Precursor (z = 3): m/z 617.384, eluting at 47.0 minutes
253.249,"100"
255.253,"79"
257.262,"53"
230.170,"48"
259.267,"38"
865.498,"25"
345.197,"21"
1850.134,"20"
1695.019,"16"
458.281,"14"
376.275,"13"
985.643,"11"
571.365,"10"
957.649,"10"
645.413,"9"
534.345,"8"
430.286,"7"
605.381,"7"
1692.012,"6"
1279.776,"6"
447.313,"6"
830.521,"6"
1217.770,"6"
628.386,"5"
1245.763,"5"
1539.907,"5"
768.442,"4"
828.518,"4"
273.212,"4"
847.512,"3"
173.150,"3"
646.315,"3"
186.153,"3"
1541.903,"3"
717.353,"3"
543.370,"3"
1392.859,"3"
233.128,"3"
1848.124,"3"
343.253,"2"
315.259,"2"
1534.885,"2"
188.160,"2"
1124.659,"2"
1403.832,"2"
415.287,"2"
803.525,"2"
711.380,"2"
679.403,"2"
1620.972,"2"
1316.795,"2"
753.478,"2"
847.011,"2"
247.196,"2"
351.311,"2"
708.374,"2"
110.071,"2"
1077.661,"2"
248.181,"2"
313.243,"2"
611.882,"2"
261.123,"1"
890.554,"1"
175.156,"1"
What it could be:
#1 (+229.16)-DLIGK(+229.16)PYASAK(+229.16), 99%
Modified residues: a TMT 6/10/11-plex tag on the N-terminus, a TMT 6/10/11-plex tag on K5 and a TMT 6/10/11-plex tag on K11
Backbone bonds with an ion: 10 of 10
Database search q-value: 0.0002
Source protein: Heat shock 70 kDa protein 17 (KIW84_053146, A0A9D4WS67)
Position in protein: 96-106
Precursor neutral mass: 1849.130 Da
Peak labels:
230.170	tag ion
345.197	b(1)
376.275	y(1)
430.286	a(2)
447.313	y(2)
458.281	b(2)
534.345	y(3)
543.370	a(3)
571.365	b(3)
605.381	y(4)
611.882	y(7)++
628.386	b(4)
753.478	y(10)++
768.442	y(5)
865.498	y(6)
957.649	a(5)
985.643	b(5)
1217.770	a(7)
1245.763	b(7)
1279.776	y(8)
1316.795	b(8)
1392.859	y(9)
1403.832	b(9)
1850.134	precursor

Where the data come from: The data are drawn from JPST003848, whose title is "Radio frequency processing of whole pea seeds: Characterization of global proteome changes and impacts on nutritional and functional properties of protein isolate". Origin (species): Lathyrus oleraceus subsp. oleraceus. The sample: material: seed protein isolate. Enzyme: trypsin. What were the spectra measured on? Q Exactive.